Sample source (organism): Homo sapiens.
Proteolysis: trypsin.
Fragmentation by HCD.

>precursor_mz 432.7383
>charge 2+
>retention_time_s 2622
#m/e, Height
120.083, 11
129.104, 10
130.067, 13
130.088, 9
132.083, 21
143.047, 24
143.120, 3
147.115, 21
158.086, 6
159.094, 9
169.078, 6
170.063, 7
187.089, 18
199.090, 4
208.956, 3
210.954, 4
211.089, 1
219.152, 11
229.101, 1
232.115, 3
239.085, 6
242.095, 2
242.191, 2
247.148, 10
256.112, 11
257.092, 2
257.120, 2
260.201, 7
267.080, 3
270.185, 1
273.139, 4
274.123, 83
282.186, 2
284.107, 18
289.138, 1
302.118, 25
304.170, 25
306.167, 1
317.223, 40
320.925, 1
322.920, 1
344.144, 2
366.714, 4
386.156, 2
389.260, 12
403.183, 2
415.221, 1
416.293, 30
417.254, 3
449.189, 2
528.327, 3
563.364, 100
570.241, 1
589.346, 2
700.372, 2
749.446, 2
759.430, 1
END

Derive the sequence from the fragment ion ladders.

For the precursor at m/z 432.7383 in charge state 2+, the neutral mass is 863.462 Da.

y series (read from the C-terminus; start 19.018, water plus a proton):
y1 147.115: +128.097 = K
y2 260.201: +113.086 = L/I
y3 317.223: +57.022 = G
y4 416.293: +99.070 = V
y5 563.364: +147.071 = F
y6 749.446: +186.082 = W
Going from the last y ion to the whole peptide (MH+): 115.02 = a mass that would fit D

b series from the N-terminal end, starting value H+ (1.007):
b2 302.118: +301.111 = tentatively D + W, order unknown
b3 449.189: +147.071 = F

So far the sequence reads {115.02}WFVGLK, with masses in place of the unread parts. Leu and Ile weigh the same, so both are written L.

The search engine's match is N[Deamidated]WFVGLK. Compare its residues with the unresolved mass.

N[Deamidated] weighs 115.027, for the gap of 115.02.
The peptide's calculated mass is 863.454 Da.

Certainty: near certain, 99%
Peak assignments: 563.364 is y5; 274.123 is a2; 317.223 is y3; 416.293 is y4; 304.170 is int. FVG; 302.118 is b2; 147.115 is y1; 284.107 is b2-H2O; 120.083 is F immonium; 219.152 is int. FV-CO; 129.104 is y1-H2O; 247.148 is int. FV; 130.088 is y1-NH3; 159.094 is W immonium; 260.201 is y2; 366.714 is y6-NH3²⁺; 417.254 is int. FVGL; 749.446 is y6; 449.189 is b3; 282.186 is y5²⁺; 242.191 is y2-H2O; 270.185 is int. VGL